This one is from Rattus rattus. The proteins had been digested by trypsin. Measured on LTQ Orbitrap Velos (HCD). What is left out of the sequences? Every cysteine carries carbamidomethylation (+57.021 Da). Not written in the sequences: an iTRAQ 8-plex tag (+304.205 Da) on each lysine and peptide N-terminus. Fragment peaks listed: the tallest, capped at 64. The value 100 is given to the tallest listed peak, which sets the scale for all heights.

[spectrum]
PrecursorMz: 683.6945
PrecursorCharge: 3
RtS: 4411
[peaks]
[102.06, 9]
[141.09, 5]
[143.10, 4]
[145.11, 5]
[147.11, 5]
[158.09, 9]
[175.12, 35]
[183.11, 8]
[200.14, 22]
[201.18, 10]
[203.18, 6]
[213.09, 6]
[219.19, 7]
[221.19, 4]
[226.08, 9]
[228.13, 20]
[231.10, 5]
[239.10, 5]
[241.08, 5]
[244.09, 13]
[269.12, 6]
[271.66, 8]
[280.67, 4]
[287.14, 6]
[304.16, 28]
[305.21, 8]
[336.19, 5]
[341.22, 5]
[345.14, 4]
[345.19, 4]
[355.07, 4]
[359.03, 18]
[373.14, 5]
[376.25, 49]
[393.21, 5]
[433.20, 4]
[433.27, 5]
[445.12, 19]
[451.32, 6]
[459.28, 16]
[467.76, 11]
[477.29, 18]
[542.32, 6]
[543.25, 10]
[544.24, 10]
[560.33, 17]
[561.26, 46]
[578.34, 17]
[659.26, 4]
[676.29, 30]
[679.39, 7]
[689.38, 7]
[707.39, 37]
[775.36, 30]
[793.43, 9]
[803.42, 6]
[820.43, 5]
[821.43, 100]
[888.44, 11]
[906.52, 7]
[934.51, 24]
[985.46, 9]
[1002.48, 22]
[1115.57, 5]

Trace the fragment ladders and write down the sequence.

The precursor ion (m/z 683.6945, charge 3+) has a neutral mass of 2048.062 Da.

From the C-terminus, the y series, with water plus one proton (19.018) as its origin:
y1 175.12: +156.10 = R
y2 304.16: +129.04 = E
y3 433.20: +129.04 = E
y4 561.26: +128.06 = Q
y5 676.29: +115.03 = D
y6 775.36: +99.07 = V
y7 888.44: +113.08 = L/I
y8 1002.48: +114.04 = N
y9 1115.57: +113.09 = L/I
Beyond the last y ion, up to the whole peptide (MH+): 933.50 = a stretch of undetermined residues

Reading the b ions from the N-terminus, with a proton (1.007) as the start:
b1 376.25: +375.24 = A with the terminal +304.21
b2 477.29: +101.04 = T
b3 578.34: +101.05 = T
b4 707.39: +129.05 = E
b5 821.43: +114.04 = N
b6 934.51: +113.08 = L/I

Assigned peptide ATTENLLNLVDQEER, theoretical mass 2048.069 Da. These steps cannot tell L from I.

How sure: 0.99
Peak identities: 102.06 immonium E, 158.09 y1-NH3, 175.12 y1, 200.14 int(NL-CO), 213.09 int(TE-H2O), 226.08 int(EN-H2O), 228.13 int(NL), 231.10 int(TE), 244.09 int(EN), 287.14 y2-NH3, 304.16 y2, 305.21 intact tag, 341.22 int(NLL), 345.14 int(TEN), 373.14 int(DQE), 376.25 b1, 433.20 y3, 459.28 b2-H2O, 477.29 b2, 543.25 y4-H2O, 544.24 y4-NH3, 560.33 b3-H2O, 561.26 y4, 578.34 b3, 659.26 y5-NH3, 676.29 y5, 679.39 a4, 689.38 b4-H2O, 707.39 b4, 775.36 y6, 793.43 a5, 803.42 b5-H2O, 821.43 b5, 888.44 y7, 906.52 a6, 934.51 b6, 985.46 y8-NH3, 1002.48 y8, 1115.57 y9